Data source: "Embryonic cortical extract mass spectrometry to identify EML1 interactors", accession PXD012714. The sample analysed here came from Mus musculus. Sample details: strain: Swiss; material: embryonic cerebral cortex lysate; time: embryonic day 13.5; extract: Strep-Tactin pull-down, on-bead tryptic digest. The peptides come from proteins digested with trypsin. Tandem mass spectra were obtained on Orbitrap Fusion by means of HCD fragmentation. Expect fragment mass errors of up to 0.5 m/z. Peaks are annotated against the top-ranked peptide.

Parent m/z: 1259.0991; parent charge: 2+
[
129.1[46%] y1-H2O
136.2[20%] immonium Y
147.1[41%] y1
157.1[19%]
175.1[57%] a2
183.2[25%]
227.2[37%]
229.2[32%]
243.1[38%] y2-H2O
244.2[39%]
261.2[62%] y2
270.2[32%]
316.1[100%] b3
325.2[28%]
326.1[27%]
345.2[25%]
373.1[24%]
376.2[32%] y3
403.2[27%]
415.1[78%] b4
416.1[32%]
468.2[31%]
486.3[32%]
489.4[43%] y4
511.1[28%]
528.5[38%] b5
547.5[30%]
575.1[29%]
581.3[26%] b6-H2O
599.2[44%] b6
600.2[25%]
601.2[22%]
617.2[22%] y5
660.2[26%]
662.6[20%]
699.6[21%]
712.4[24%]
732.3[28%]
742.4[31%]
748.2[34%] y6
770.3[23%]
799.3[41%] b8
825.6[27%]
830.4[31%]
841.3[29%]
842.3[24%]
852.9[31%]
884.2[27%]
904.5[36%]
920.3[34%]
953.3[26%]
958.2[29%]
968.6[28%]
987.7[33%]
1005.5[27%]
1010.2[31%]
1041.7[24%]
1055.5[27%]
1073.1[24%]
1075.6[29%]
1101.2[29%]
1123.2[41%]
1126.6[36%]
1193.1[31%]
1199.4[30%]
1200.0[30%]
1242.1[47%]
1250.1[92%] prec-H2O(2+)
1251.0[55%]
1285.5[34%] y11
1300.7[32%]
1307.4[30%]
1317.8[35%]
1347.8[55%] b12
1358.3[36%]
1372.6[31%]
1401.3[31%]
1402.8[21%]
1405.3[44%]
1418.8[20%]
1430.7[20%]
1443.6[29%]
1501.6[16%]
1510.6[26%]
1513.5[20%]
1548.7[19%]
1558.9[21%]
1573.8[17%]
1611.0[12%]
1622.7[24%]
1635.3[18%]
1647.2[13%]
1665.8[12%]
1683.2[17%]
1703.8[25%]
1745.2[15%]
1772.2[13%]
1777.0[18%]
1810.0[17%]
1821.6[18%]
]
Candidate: SDIVIAVTYNRDGSYDMQIDNK (very strong, 99%)
Modifications: none
Formula: C107H169N29O39S
Calculated mass: 2516.1853 Da
Intensity explained: 29%
Cleavages seen: 13 of 21
Protein: Methylcrotonoyl-CoA carboxylase subunit alpha, mitochondrial (Mccc1, Q99MR8)
Position in protein: 556-577
Protein's organism: Mus musculus
Stretches of unproven order: S1-I3, V7-T8, Y9-R11, G13-D16